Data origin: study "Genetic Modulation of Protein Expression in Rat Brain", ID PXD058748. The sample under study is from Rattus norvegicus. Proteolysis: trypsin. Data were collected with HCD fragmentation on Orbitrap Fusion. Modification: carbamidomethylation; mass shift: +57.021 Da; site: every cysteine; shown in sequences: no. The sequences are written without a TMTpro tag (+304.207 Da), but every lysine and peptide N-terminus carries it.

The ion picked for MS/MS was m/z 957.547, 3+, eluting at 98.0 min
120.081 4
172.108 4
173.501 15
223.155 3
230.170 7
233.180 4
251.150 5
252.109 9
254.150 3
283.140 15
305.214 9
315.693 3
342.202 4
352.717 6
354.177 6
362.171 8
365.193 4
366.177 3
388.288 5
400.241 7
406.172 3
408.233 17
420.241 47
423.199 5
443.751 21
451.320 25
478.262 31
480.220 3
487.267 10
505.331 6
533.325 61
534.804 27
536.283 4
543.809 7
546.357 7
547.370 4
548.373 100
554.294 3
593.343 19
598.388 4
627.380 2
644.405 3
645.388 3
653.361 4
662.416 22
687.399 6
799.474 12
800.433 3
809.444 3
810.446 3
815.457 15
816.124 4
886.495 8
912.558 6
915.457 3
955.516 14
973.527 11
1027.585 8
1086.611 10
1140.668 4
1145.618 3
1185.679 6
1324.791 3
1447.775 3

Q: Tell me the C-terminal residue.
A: K = lysine.

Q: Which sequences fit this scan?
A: DIPGQASLVFDVALLDLHNPK (0.99)

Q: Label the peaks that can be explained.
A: 451.320 is y1, 548.373 is y2, 662.416 is y3, 799.474 is y4, 400.241 is y4++, 912.558 is y5, 1027.585 is y6, 1140.668 is y7, 627.380 is y8++, 1324.791 is y9, 420.241 is b1, 533.325 is b2, 687.399 is b4, 815.457 is b5, 886.495 is b6, 973.527 is b7, 1086.611 is b8, 1185.679 is b9, 1447.775 is b11, 644.405 is y3-H2O, 645.388 is y3-NH3, 955.516 is b7-H2O, 505.331 is a2, 223.155 is int. LH-CO, 251.150 is int. LH, 252.109 is int. HN, 283.140 is int. PGQ, 342.202 is int. LLD, 354.177 is int. PGQA, 362.171 is int. VFD, 365.193 is int. LHN, 366.177 is int. DLH, 480.220 is int. DLHN, 554.294 is int. PGQASL, 120.081 is imm(F), 305.214 is intact tag

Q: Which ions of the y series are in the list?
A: y1, y2, y3, y4, y5, y6, y7, y8 and y9.

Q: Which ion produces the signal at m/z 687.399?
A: The ion at m/z 687.399 is b4, corresponding to the first 4 residues (DIPG), charge 1+.

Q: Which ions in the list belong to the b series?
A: b1, b2, b4, b5, b6, b7, b8, b9 and b11.